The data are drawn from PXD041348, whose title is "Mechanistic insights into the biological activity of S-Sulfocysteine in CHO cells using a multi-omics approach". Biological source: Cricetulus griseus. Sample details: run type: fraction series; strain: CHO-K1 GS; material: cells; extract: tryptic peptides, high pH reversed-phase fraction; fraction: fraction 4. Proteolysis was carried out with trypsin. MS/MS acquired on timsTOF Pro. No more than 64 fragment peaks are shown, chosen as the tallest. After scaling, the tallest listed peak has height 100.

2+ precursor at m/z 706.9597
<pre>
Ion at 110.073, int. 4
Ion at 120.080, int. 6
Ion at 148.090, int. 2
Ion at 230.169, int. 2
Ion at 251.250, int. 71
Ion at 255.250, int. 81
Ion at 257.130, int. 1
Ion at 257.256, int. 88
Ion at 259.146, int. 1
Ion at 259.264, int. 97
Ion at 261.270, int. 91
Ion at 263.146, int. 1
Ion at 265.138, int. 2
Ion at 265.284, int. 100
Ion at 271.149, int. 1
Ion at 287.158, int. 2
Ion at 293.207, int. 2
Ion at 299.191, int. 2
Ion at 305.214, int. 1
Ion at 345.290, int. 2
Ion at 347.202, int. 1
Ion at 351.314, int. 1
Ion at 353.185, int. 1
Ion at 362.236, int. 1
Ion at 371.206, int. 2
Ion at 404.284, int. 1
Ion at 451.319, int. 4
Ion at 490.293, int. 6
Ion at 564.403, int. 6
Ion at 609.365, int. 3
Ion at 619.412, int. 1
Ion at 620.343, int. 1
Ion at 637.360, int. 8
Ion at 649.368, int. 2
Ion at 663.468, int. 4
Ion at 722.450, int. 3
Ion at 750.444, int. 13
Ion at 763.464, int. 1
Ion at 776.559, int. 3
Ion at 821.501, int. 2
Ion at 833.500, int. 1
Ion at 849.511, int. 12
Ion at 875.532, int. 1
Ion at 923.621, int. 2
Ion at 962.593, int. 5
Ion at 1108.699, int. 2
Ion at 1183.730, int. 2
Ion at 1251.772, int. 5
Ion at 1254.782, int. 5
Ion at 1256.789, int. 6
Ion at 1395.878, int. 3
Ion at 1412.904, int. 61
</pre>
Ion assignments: 451.32 (y1 +K[TMTpro]); 564.40 (y2 +L); 663.47 (y3 +V); 776.56 (y4 +L); 923.62 (y5 +F); 362.24 (b1 +[TMTpro]-G); 490.29 (b2 +Q); 637.36 (b3 +F); 750.44 (b4 +L); 849.51 (b5 +V); 962.59 (b6 +L); 609.37 (a3); 722.45 (a4); 1412.90 (parent); 120.08 (imm. F); 305.21 (intact tag)
Call: [TMTpro]-GQFLVLK[TMTpro] (fairly confident)
Modifications: a TMTpro tag on the N-terminus and a TMTpro tag on K7
Molecular formula: C55[13C]14H115N11[15N]4O15
Precursor mass error: +0.0 ppm
Intensity explained: 19%
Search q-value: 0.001
Neutral mass: 1411.905 Da
Peptide ends: one end was not made by the enzyme
Residues the ladder does not order: none